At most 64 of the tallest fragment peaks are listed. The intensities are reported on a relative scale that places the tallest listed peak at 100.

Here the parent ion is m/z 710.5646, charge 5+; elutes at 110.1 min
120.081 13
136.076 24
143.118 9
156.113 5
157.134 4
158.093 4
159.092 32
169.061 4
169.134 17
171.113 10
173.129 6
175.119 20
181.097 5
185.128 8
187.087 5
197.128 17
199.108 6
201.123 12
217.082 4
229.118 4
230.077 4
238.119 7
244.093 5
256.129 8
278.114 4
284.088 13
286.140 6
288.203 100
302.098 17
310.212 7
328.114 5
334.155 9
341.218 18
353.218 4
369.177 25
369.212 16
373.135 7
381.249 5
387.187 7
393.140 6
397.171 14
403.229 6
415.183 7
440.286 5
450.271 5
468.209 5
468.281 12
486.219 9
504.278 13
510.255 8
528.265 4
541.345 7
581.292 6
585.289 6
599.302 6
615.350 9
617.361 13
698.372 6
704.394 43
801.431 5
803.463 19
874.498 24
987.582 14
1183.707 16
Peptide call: EGDIIAVPTGIVFWMYNDQDTPVIAVSLTDIR (90%)
Modified residues: none; Chemical formula: C161H250N38O50S; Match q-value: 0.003
Peak labels:
  288.203 y2
  704.394 y6
  159.092 imm. W
  136.076 imm. Y
  874.498 y8
  175.119 y1
  803.463 y7
  169.134 int. VP-CO
  302.098 b3
  197.128 int. VP
  369.212 int. AVPT
  1183.707 y11
  397.171 b4-H2O
  987.582 y9
  120.081 imm. F
  504.278 y4
  284.088 b3-H2O
  617.361 y5
  468.281 int. PTGIV
  201.123 int. SL
  171.113 int. AV
  334.155 int. FW
  615.350 int. PTGIVF
  143.118 int. AV-CO
  256.129 int. PTG
  185.128 int. IA
  510.255 b5-H2O
  238.119 int. PTG-H2O
  415.183 b4
  387.187 a4
  310.212 int. PVI
  698.372 b7
  581.292 b6-H2O
  173.129 int. SL-CO
  403.229 y3
  393.140 int. YND
  286.140 int. GDI
  599.302 b6
  199.108 int. PT
  181.097 int. PT-H2O
  244.093 int. DQ
  381.249 int. IAVP
  528.265 b5
  169.061 b2-H2O
  158.093 y1-NH3
  229.118 int. DI
  217.082 int. DT
  278.114 int. YN
  157.134 int. IA-CO
  230.077 int. ND

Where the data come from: The sample material stems from Lathyrus oleraceus subsp. oleraceus. Conditions of this sample: material: seed protein isolate. Digested with trypsin. The measurements were made on Q Exactive.